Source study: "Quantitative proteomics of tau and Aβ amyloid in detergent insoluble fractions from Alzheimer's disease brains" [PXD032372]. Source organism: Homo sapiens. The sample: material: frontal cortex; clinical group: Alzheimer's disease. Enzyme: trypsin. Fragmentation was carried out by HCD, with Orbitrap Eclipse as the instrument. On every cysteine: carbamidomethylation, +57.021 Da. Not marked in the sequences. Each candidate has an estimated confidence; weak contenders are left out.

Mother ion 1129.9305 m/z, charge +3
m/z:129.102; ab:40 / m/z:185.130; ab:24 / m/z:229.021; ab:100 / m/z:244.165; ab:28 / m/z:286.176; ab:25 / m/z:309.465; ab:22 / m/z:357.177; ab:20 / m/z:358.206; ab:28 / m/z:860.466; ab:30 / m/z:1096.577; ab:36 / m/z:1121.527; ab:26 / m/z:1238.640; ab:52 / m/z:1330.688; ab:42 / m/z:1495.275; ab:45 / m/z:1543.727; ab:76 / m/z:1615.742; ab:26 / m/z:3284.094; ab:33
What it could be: {"LATLGGSQALGLDGEIGN[Deamidated]FEVGKEFDAILINPK": 0.85, "something unlisted": 0.15}
Mods: deamidation on N18
Formula: C152H243N37O50
Calculated monoisotopic mass: 3386.7610 Da
Share of listed intensity explained: 51%
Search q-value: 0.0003
Protein's organism: Homo sapiens
Precursor neutral mass: 3386.770 Da
Order taken from the database: L1-A2, G5-Q8, A9-L10, G11-N18, F19-I30, P32-K33
Labelled peaks: 1238.640 -> y23^2+ | 1495.275 -> y29^2+ | 1330.688 -> y25^2+ | 129.102 -> y1-H2O | 860.466 -> y15^2+ | 244.165 -> y2 | 358.206 -> y3 | 286.176 -> b3 | 185.130 -> b2 | 357.177 -> int(GEIG)